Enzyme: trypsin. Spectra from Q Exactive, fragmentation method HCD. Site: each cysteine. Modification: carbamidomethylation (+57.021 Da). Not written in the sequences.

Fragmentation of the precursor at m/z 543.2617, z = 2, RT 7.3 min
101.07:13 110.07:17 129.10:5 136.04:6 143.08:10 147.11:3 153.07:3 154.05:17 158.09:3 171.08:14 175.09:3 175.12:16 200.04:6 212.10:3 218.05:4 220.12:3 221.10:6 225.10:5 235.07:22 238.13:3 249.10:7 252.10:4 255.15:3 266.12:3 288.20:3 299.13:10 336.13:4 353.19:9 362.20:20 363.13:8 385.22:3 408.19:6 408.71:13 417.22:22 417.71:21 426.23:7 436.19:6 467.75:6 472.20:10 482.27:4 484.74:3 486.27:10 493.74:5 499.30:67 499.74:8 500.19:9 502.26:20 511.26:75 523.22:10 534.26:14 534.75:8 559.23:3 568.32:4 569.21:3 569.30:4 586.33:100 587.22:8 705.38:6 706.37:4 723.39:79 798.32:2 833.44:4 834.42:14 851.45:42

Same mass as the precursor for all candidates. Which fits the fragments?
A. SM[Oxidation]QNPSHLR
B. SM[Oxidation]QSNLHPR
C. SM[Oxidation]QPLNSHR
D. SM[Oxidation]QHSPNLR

Which one? D, SM[Oxidation]QHSPNLR. How many b and y ions match? 10 for A, 8 for B, 8 for C and 14 for D.

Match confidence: 99%
Peaks accounted for:
101.07	immonium Q
110.07	immonium H
158.09	y1-NH3+
171.08	b2-CH4SO+
175.12	y1+
212.10	internal-PN
225.10	internal-HS
235.07	b2+
238.13	internal-QH-CO
266.12	internal-QH
288.20	y2+
299.13	b3-CH4SO+
353.19	y6-H2O++
362.20	y6++
363.13	b3+
385.22	y3-NH3+
417.22	y7-H2O++
417.71	y7-NH3++
426.23	y7++
436.19	b4-CH4SO+
467.75	y8-CH4SO++
472.20	a4+
482.27	y4-NH3+
499.30	y4+
499.74	y8++
500.19	b4+
511.26	precursor-CH4SO++
523.22	b5-CH4SO+
534.26	precursor-H2O++
534.75	precursor-NH3++
559.23	a5+
568.32	y5-H2O+
569.21	b5-H2O+
569.30	y5-NH3+
586.33	y5+
587.22	b5+
705.38	y6-H2O+
706.37	y6-NH3+
723.39	y6+
798.32	b7+
833.44	y7-H2O+
834.42	y7-NH3+
851.45	y7+